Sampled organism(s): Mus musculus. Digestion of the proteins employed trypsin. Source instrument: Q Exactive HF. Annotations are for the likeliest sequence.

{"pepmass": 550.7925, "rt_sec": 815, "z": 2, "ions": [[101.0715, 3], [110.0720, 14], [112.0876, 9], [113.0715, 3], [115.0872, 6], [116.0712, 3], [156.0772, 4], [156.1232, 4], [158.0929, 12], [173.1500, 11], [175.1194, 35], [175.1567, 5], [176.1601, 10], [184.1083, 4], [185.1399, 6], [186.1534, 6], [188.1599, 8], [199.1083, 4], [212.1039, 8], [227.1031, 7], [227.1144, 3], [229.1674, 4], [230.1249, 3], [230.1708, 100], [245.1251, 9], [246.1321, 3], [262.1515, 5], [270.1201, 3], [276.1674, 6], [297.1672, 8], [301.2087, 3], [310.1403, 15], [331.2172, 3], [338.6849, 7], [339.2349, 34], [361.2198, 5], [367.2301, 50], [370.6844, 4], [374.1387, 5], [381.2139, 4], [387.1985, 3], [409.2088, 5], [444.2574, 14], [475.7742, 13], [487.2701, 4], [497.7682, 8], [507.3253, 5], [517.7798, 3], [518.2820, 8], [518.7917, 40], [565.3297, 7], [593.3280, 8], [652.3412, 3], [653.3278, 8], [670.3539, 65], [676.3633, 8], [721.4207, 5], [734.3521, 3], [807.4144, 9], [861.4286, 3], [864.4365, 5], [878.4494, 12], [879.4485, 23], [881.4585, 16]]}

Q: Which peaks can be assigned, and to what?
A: {"H immonium": 110.0720, "R-NH3 immonium": 112.0876, "y1-NH3+": 158.0929, "y1+": 175.1194, "intact tag": 230.1708, "y2-NH3+": 245.1251, "y2+": 262.1515, "a1+": 339.2349, "y3+": 361.2198, "b1+": 367.2301, "b4++": 370.6844, "int(PEM[+15.9949])": 374.1387, "y4-CH4SO+": 444.2574, "precursor-CH4SO++": 518.7917, "a3+": 565.3297, "b3+": 593.3280, "y6-CH4SO+": 670.3539, "b4-CH4SO+": 676.3633, "y6+": 734.3521}

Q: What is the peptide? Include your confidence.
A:
#1 [+229.1629]-HPEM[+15.9949]VSR - 98%

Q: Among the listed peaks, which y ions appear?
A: y1, y2, y3 and y6.

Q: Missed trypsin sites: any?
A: The peptide contains none.

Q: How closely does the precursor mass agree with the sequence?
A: The theoretical m/z is 550.7896, which gives an error of +5.2 ppm.